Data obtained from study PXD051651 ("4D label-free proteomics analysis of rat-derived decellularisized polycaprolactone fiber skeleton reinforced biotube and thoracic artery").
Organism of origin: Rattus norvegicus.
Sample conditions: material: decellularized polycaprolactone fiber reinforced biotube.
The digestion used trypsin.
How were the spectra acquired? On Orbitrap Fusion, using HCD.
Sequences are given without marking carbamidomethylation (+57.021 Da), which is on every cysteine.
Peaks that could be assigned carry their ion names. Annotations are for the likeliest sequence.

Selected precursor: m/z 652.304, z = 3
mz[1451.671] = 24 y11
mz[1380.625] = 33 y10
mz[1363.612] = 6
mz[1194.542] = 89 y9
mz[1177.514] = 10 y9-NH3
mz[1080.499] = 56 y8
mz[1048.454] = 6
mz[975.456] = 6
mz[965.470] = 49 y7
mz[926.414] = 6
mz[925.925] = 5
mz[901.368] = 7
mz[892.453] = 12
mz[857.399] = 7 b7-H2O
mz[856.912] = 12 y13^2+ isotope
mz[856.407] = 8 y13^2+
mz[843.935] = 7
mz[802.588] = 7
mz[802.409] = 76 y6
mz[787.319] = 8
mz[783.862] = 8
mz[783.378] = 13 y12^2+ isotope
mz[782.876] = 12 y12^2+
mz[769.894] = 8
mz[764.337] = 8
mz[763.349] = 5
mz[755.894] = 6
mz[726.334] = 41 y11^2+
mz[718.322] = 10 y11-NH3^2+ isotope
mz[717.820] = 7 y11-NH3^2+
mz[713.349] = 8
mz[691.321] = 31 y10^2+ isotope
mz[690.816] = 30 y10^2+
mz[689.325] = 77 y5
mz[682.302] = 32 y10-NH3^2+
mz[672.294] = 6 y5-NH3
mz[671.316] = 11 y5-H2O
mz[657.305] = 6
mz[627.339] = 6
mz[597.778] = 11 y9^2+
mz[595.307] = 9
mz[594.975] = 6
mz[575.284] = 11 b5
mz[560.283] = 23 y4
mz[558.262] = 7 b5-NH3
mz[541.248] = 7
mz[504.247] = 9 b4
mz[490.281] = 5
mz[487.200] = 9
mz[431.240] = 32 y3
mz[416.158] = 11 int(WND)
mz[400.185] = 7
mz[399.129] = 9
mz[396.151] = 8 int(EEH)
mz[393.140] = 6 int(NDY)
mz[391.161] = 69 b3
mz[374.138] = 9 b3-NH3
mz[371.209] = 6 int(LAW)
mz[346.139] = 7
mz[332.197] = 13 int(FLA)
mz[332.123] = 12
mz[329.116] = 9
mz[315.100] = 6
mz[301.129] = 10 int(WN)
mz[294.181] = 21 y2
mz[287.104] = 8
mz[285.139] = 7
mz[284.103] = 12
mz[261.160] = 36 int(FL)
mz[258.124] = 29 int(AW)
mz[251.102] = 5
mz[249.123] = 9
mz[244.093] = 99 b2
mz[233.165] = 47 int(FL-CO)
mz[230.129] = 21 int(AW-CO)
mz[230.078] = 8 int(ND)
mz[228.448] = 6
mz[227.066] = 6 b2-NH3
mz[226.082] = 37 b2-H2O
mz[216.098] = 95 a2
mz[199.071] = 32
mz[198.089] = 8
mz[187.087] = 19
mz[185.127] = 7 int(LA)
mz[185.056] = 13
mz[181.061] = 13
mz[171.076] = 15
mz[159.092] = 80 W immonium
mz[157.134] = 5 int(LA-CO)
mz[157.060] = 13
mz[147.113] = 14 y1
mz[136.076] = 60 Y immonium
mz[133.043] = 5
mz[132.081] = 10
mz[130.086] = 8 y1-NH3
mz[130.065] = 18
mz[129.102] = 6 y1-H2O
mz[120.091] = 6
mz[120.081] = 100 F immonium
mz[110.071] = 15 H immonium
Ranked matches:
- NEFLAWNDYIEEHFK | 99%
Modified residues: none
Theoretical neutral mass: 1953.8897 Da
Explained intensity: 79%
Protein match: Interferon-induced GTP-binding protein Mx1 (Mx1, P18588)
Protein's organism: Rattus norvegicus
Neutral mass: 1953.890 Da
Stretches of unproven order: N1-E2